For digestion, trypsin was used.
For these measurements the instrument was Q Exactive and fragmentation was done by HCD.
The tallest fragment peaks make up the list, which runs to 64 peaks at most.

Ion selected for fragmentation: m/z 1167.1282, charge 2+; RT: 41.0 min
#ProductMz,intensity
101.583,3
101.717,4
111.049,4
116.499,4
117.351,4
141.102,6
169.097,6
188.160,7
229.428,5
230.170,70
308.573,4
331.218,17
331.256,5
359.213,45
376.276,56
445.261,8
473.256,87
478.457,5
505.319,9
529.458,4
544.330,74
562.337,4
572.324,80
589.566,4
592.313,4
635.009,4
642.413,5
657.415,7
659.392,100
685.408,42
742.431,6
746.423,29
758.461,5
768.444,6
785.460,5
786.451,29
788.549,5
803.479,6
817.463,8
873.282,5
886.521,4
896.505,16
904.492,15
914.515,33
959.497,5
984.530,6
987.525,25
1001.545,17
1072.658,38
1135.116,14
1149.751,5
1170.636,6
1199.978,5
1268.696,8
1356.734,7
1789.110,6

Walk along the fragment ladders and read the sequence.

Precursor m/z 1167.1282, charge 2+, neutral mass 2332.242 Da.

Reading from the C-terminal end, the y series starts at water plus a proton (19.018):
y1 376.276: +357.258 = K(+229.16)
y2 505.319: +129.043 = E
y3 562.337: +57.018 = G
y4 659.392: +97.055 = P
y5 746.423: +87.031 = S
y6 817.463: +71.040 = A
y7 904.492: +87.029 = S
Step from the last y ion to MH+: 1428.76 = a gap of unknown composition

b fragments, read from the N-terminus, starting with one proton (1.007):
b1 359.213: +358.206 = E with the terminal +229.16
b2 473.256: +114.043 = N
b3 572.324: +99.068 = V
b4 685.408: +113.084 = L/I
b5 786.451: +101.043 = T
b6 914.515: +128.064 = Q
b7 1001.545: +87.030 = S

Across the two ladders, b 1001.545 to the complement of y 904.492: 428.22 = a gap of unknown composition

Partial sequence: [TMT6plex]-ENVLTQS<428.22>SASPGEK[TMT6plex]. Read L as L or I.

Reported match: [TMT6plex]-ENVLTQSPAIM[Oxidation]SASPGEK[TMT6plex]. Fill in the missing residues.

PAIM[Oxidation] weighs 428.209, for the gap of 428.22.
Total: 2332.235 Da calculated, 2332.242 Da from the precursor.

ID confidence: firm, 99%
Peak labels:
y4	659.392
b2	473.256
b3	572.324
a3	544.330
intact tag	230.170
y1	376.276
b1	359.213
b4	685.408
b6	914.515
b5	786.451
y5	746.423
y8-CH4SO	987.525
b7	1001.545
a1	331.218
b6-H2O	896.505
y7	904.492
y2	505.319
a2	445.261
y11-CH4SO	1268.696
y6	817.463
a4	657.415
internal PA-CO	141.102
b5-H2O	768.444
internal PA	169.097
a5	758.461
a6	886.521
y3	562.337